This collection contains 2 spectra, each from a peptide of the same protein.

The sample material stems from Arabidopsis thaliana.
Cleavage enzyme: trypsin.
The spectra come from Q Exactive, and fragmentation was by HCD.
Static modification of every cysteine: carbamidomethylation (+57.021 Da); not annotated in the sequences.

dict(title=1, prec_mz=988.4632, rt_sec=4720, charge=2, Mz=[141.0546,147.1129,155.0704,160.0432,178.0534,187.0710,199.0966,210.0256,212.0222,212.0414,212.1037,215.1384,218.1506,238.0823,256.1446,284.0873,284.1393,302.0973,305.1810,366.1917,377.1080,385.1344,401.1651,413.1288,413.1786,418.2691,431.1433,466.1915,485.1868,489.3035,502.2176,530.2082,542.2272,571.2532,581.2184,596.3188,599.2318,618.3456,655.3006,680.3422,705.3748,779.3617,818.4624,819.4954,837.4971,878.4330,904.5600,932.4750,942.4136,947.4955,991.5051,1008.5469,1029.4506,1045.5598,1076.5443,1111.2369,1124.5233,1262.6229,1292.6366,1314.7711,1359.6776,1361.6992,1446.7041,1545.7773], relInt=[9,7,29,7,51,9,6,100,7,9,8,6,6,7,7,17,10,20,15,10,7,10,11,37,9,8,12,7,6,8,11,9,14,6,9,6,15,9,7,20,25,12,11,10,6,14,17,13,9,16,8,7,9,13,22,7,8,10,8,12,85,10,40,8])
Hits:
* EN[Deamidated]GEVSPWEELSEALSAK, probability 0.95
Ions assigned:
- 147.1129: y1
- 218.1506: y2
- 305.1810: y3
- 418.2691: y4
- 489.3035: y5
- 618.3456: y6
- 705.3748: y7
- 818.4624: y8
- 947.4955: y9
- 1076.5443: y10
- 1262.6229: y11
- 1359.6776: y12
- 680.3422: y12++
- 1446.7041: y13
- 1545.7773: y14
- 302.0973: b3
- 431.1433: b4
- 530.2082: b5
- 284.0873: b3-H2O
- 413.1288: b4-H2O
- 599.2318: b6-H2O
- 502.2176: a5
- 187.0710: internal GE
- 256.1446: internal PW-CO
- 284.1393: internal PW
- 401.1651: internal N[Deamidated]GEV
- 413.1786: internal PWE
- 542.2272: internal PWEE

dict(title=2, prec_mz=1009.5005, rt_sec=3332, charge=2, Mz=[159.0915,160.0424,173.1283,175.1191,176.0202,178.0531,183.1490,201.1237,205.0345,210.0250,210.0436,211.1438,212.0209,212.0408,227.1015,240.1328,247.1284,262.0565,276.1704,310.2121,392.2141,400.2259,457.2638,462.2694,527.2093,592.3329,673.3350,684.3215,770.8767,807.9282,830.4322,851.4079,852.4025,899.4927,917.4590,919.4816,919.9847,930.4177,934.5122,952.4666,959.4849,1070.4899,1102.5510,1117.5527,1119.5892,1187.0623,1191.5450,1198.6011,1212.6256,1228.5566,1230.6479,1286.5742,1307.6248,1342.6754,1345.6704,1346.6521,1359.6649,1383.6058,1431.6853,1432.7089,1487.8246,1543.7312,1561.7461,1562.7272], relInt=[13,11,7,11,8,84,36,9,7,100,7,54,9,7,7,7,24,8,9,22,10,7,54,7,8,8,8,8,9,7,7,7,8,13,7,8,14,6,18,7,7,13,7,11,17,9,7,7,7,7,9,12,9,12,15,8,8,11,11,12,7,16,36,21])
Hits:
* FKPLAGTDEASLDSEPLVE, probability 0.99
Ions assigned:
- 247.1284: y2
- 457.2638: y4
- 673.3350: y6
- 276.1704: b2
- 830.4322: b8
- 959.4849: b9
- 1117.5527: b11
- 1230.6479: b12
- 1345.6704: b13
- 1432.7089: b14
- 1561.7461: b15
- 1212.6256: b12-H2O
- 1543.7312: b15-H2O
- 310.2121: internal PLV

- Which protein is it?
  Coilin (COIL, Q8RWK8).

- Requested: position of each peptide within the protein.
  FKPLAGTDEASLDSEPLVE (340-358), ENGEVSPWEELSEALSAK (546-563).

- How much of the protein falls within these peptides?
  The sequence coverage is 37 of 608 residues, equal to 6%.